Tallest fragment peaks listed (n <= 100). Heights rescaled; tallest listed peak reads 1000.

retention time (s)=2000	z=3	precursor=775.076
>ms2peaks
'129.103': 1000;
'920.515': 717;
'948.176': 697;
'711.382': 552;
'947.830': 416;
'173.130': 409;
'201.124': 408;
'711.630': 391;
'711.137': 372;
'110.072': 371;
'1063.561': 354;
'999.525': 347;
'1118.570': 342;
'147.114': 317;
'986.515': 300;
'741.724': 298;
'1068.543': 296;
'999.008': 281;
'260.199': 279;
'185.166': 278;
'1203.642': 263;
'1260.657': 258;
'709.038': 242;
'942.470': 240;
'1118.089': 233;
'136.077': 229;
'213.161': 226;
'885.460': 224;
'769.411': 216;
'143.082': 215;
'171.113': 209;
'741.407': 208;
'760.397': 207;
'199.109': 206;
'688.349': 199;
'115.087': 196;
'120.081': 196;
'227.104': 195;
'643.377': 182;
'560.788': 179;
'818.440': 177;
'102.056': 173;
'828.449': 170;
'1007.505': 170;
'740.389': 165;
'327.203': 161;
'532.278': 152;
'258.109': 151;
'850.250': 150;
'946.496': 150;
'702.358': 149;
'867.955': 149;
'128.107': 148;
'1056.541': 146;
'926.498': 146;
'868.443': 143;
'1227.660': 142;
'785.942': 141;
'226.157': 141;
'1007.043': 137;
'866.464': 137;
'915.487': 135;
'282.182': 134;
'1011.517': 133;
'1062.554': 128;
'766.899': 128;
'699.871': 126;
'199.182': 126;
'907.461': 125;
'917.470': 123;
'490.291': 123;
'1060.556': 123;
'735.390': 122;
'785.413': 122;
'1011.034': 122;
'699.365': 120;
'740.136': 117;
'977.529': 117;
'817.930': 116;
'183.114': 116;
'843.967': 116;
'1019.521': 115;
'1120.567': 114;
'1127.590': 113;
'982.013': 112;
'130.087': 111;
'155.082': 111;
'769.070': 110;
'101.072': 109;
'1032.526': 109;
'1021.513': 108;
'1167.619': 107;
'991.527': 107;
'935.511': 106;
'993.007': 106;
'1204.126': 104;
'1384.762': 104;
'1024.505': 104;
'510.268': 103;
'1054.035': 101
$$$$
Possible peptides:
* TPKLDELEHGPWPSFVTEIK [near certain]
Molecular formula: C108H163N25O32
Backbone bonds with an ion: 10 of 19
Source protein: Sulfite reductase (NADPH) (DEACI_0668, A0A8S0W6P1)
Position in protein: 6-25
Taxon: Acididesulfobacillus acetoxydans
Order not shown by the fragments: T1-P2, D5-E8, P11-W12, P13-V16, T17-E18
Peak annotations: 147.114 -> y1, 260.199 -> y2, 490.291 -> y4, 920.515 -> y8, 1203.642 -> y10, 1260.657 -> y11, 699.365 -> y12^2+, 942.470 -> y16^2+, 999.008 -> y17^2+, 709.038 -> y18^3+, 199.109 -> b2, 327.203 -> b3, 926.498 -> b8, 1063.561 -> b9, 532.278 -> b9^2+, 1120.567 -> b10, 560.788 -> b10^2+, 702.358 -> b12^2+, 917.470 -> b16^2+, 1032.526 -> b18^2+, 129.103 -> y1-18, 130.087 -> y1-17, 171.113 -> a2, 769.070 -> p-18^3+, 769.411 -> p-17^3+, 102.056 -> imm(E), 110.072 -> imm(H), 120.081 -> imm(F), 699.871 -> y12^2+ iso1

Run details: The sample comes from Acididesulfobacillus acetoxydans. Sample conditions: strain: DSM 29876; material: cells; medium: anoxic basal medium with glycerol and yeast extract; time: mid-exponential phase; treatment: nitrate as electron acceptor (20 mM nitrate). Protease used: trypsin. The measurements used Orbitrap Exploris 480 as the mass spectrometer and HCD for fragmentation.